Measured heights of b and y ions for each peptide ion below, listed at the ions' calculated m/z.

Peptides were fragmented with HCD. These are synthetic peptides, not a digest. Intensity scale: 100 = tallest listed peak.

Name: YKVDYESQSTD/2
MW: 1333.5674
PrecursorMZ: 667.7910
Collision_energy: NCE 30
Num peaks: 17
134.045 18 y1
235.092 100 y2
292.166 62 b2
322.124 26 y3
391.234 29 b3
399.687 9 b6(2+)
443.203 8 b7(2+)
450.183 9 y4
506.261 39 b4
537.215 9 y5
550.748 7 b9(2+)
669.324 25 b5
798.367 37 b6
885.399 26 b7
1013.457 40 b8
1100.490 19 b9
1171.511 6 y10

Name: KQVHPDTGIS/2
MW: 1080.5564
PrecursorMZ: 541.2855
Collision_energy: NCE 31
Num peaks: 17
106.050 15 y1
110.071 7 immonium H
219.134 9 y2
356.229 10 b3
377.203 4 y4
403.711 10 b7(2+)
432.222 100 b8(2+)
488.764 71 b9(2+)
493.288 75 b4
589.283 33 y6
705.368 12 b6
726.342 10 y7
806.416 4 b7
825.410 8 y8
863.437 77 b8
953.469 4 y9
976.521 17 b9

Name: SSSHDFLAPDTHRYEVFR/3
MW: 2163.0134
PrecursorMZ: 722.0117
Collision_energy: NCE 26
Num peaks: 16
175.119 7 y1
399.162 21 b4
514.189 31 b5
554.288 86 y8(2+)
660.328 48 y10(2+)
661.258 17 b6
695.847 52 y11(2+)
713.362 45 y5
752.389 45 y12(2+)
774.342 21 b7
825.923 100 y13(2+)
845.379 21 b8
883.436 97 y14(2+)
951.966 17 y15(2+)
995.458 7 b17(2+)
1057.458 17 b10

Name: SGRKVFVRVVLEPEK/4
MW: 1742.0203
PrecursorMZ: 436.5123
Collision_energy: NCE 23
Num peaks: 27
147.113 29 y1
187.108 9 y3(2+)
215.132 3 b4(2+)
264.666 25 b5(2+)
276.155 3 y2
338.200 4 b6(2+)
373.208 47 y3
376.905 15 b10(3+)
405.908 3 y10(3+)
414.600 18 b11(3+)
429.257 25 b4
438.931 10 y11(3+)
457.614 79 b12(3+)
485.290 1 y8(2+)
489.965 13 b13(3+)
502.251 4 y4
528.325 4 b5
532.979 12 b14(3+)
533.663 3 y13(3+)
534.824 18 y9(2+)
552.670 9 y14(3+)
564.854 19 b10(2+)
608.358 46 y10(2+)
615.335 3 y5
621.396 32 b11(2+)
657.893 4 y11(2+)
685.917 100 b12(2+)

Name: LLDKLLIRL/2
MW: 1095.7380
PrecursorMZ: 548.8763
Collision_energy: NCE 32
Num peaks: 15
132.102 12 y1
227.175 20 b2
288.203 11 y2
342.202 13 b3
378.279 16 y6(2+)
401.287 13 y3
435.792 31 y7(2+)
483.329 10 b8(2+)
492.334 56 y8(2+)
514.371 63 y4
583.381 10 b5
627.455 66 y5
755.550 35 y6
870.577 100 y7
983.661 15 y8

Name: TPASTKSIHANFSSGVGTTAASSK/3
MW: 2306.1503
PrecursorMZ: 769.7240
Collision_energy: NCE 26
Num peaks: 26
199.108 14 b2
270.145 31 b3
357.177 10 b4
462.251 21 b9(2+)
463.251 10 y5
497.769 48 b10(2+)
554.791 69 b11(2+)
628.325 100 b12(2+)
671.841 55 b13(2+)
722.368 83 y8
743.868 17 b15(2+)
761.368 52 y16(2+)
793.402 97 b16(2+)
821.436 17 y9
861.426 45 y18(2+)
878.458 66 y10
925.474 14 y19(2+)
965.490 59 y11
975.998 21 y20(2+)
993.998 14 b21(2+)
1019.514 48 y21(2+)
1052.522 86 y12
1055.032 55 y22(2+)
1199.590 45 y13
1313.633 21 y14
1384.670 17 y15